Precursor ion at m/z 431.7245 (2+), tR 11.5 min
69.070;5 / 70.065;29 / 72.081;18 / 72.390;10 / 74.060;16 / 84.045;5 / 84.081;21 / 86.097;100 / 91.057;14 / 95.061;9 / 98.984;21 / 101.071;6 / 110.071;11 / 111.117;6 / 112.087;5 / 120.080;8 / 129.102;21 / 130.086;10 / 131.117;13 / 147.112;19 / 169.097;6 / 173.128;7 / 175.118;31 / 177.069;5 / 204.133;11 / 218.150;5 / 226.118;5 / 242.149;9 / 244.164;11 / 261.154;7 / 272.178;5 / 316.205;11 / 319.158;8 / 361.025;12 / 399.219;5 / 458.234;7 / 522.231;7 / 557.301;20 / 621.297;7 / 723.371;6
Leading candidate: IQVAM(+15.99)ER, 0.95
Mods: oxidation on M5; Calculated mass: 861.4378 Da; Backbone bonds with an ion: 3 of 6; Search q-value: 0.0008
Marked peaks:
69.070;5 <?> / 70.065;29 <?> / 72.081;18 <immonium V> / 72.390;10 <?> / 74.060;16 <?> / 84.045;5 <immonium E-H2O> / 84.081;21 <?> / 86.097;100 <immonium L/I> / 91.057;14 <?> / 95.061;9 <?> / 98.984;21 <?> / 101.071;6 <immonium Q> / 110.071;11 <?> / 111.117;6 <?> / 112.087;5 <immonium R-NH3> / 120.080;8 <?> / 129.102;21 <?> / 130.086;10 <?> / 131.117;13 <?> / 147.112;19 <?> / 169.097;6 <?> / 173.128;7 <?> / 175.118;31 <y1> / 177.069;5 <?> / 204.133;11 <?> / 218.150;5 <?> / 226.118;5 <?> / 242.149;9 <b2> / 244.164;11 <?> / 261.154;7 <?> / 272.178;5 <?> / 316.205;11 <?> / 319.158;8 <?> / 361.025;12 <?> / 399.219;5 <?> / 458.234;7 <y4-CH4SO> / 522.231;7 <y4> / 557.301;20 <y5-CH4SO> / 621.297;7 <y5> / 723.371;6 <?>

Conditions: Species sampled: Nitrospira moscoviensis. Recorded for this sample: run type: fraction series; strain: M-1; genome: NZ_CP011801.1; material: cells; medium: NOB mineral salts medium with nitrite; setting: membrane bioreactor, steady state; extract: soluble protein fraction, high pH reversed-phase fractionated; fraction: high pH fraction 2. Digestion: trypsin. Data acquired on Q Exactive.